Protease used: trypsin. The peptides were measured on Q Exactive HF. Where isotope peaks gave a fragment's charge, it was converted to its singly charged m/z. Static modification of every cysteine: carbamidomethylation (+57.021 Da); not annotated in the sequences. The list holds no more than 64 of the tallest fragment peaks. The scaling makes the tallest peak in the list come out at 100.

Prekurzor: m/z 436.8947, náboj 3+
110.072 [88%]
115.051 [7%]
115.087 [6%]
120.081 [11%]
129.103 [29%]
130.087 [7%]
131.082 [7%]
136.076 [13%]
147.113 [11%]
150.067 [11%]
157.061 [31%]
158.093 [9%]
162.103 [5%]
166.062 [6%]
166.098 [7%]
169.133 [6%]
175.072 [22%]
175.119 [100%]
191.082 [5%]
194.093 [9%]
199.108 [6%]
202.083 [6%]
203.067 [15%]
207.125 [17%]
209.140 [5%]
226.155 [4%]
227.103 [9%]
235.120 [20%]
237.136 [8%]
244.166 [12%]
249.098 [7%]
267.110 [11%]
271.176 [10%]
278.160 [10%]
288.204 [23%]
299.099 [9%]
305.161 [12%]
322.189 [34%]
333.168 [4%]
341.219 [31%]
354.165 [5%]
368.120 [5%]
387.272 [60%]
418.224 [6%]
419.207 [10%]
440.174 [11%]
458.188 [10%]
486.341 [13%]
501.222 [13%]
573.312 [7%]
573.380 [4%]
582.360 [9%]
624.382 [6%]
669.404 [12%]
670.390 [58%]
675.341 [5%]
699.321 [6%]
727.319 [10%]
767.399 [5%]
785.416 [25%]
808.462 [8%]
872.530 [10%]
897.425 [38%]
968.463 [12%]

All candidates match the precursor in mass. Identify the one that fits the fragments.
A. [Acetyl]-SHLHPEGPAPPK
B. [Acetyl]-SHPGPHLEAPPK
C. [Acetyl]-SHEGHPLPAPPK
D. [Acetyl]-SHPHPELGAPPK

(D)
b and y ion matches: 6 for A, 6 for B, 6 for C and 10 for D.

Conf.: 99%
Peak labels: 147.11 is y1 | 244.17 is y2 | 341.22 is y3 | 582.36 is y6 | 808.46 is y8 | 267.11 is b2 | 501.22 is b4 | 727.32 is b6 | 897.43 is b8 | 968.46 is b9 | 129.10 is y1-H2O | 130.09 is y1-NH3 | 226.16 is y2-H2O | 249.10 is b2-H2O | 699.32 is a6 | 110.07 is Imm-H